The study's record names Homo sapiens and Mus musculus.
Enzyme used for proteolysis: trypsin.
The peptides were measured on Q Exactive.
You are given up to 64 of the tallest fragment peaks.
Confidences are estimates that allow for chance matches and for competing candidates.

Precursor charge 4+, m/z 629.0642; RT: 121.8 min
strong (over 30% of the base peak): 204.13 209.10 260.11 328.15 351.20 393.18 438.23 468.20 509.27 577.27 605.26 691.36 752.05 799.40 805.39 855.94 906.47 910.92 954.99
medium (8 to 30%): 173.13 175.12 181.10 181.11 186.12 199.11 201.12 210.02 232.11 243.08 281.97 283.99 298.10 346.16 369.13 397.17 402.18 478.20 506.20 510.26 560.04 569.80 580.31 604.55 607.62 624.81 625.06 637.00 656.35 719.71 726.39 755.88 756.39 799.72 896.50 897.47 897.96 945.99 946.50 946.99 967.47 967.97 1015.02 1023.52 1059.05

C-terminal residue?
It is lysine (K).

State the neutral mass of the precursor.
2512.228 Da [(m/z − 1.00728) × 4].

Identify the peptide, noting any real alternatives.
{"VC[+57.0215]HAHPTLSEAFREANLAASFGK": "confident, 99%"}

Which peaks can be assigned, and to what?
954.99 -> y18++, 799.40 -> y15++, 204.13 -> y2, 855.94 -> y16++, 209.10 -> internal HA, 605.26 -> b5, 805.39 -> y22+++, 577.27 -> a5, 906.47 -> y17++, 910.92 -> b16++, 752.05 -> y21+++, 438.23 -> y4, 509.27 -> y5, 468.20 -> b4, 351.20 -> y3, 393.18 -> b7-H2O++, 691.36 -> y13++, 260.11 -> b2, 580.31 -> y6, 1023.52 -> y19++, 637.00 -> y18+++, 298.10 -> internal C[+57.0215]H, 186.12 -> y2-H2O, 199.11 -> internal PT, 756.39 -> y14++ 13C, 755.88 -> y14++, 624.81 -> parent-NH3++++, 402.18 -> b7++, 369.13 -> internal C[+57.0215]HA, 967.97 -> b17++ 13C, 1059.05 -> y20++, 397.17 -> b3, 173.13 -> internal LS-CO, 1015.02 -> y19-NH3++, 607.62 -> b16+++, 232.11 -> a2, 346.16 -> internal HAH, 625.06 -> parent-NH3++++ 13C, 181.11 -> internal HA-CO, 967.47 -> b17++, 945.99 -> y18-H2O++, 897.96 -> y17-NH3++, 201.12 -> internal LS, 181.10 -> internal PT-H2O

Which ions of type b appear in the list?
b2, b3, b4, b5, b7, b16 and b17.

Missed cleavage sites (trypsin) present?
After R13; 1 in total.

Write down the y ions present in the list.
y2, y3, y4, y5, y6, y13, y14, y15, y16, y17, y18, y19, y20, y21 and y22.

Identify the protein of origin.
Dihydrolipoyl dehydrogenase, mitochondrial (DLD, P09622, Homo sapiens), residues 483 to 505.